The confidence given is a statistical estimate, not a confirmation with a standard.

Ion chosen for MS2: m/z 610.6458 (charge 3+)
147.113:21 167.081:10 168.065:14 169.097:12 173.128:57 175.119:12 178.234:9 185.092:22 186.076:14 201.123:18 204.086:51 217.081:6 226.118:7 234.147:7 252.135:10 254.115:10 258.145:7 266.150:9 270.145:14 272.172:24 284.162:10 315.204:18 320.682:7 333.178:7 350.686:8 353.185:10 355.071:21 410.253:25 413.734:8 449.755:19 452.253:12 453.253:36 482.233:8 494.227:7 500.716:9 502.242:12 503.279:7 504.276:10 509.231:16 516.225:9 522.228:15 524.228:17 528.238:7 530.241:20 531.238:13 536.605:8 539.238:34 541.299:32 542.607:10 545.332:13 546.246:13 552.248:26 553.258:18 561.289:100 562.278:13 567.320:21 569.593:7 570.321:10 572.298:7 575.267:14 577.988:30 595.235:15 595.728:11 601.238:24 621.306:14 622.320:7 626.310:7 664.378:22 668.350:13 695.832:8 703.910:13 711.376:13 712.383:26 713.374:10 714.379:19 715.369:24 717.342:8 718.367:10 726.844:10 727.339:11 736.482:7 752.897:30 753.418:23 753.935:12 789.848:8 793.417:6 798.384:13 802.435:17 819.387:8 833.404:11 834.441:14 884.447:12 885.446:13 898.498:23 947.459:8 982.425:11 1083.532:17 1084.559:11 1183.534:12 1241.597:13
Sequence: (+42.01)-MARGDAAALPSASAKDAGK
Est. probability: 0.55
Observed mass: 1828.916 Da
Ion assignments:
| m/z | ion |
|---|---|
| 147.113 | y(1) |
| 258.145 | y(3)-NH3 |
| 572.298 | y(6)-NH3 |
| 621.306 | b(13)(2+) |
| 715.369 | y(16)(2+) |
| 793.417 | y(17)(2+) |
| 833.404 | b(18)-H2O(2+) |
| 834.441 | y(9) |
| 1083.532 | b(11) |
| 1241.597 | b(13) |

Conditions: The sample was taken from Mus musculus. Sample details: strain: C57; material: sensorimotor cortex homogenate; treatment: alpha-synuclein preformed fibrils; time: 3 months post-injection; extract: phosphopeptide enrichment (PolyMAC). Proteins were subjected to digestion with trypsin. Setup: Orbitrap Fusion Lumos, HCD.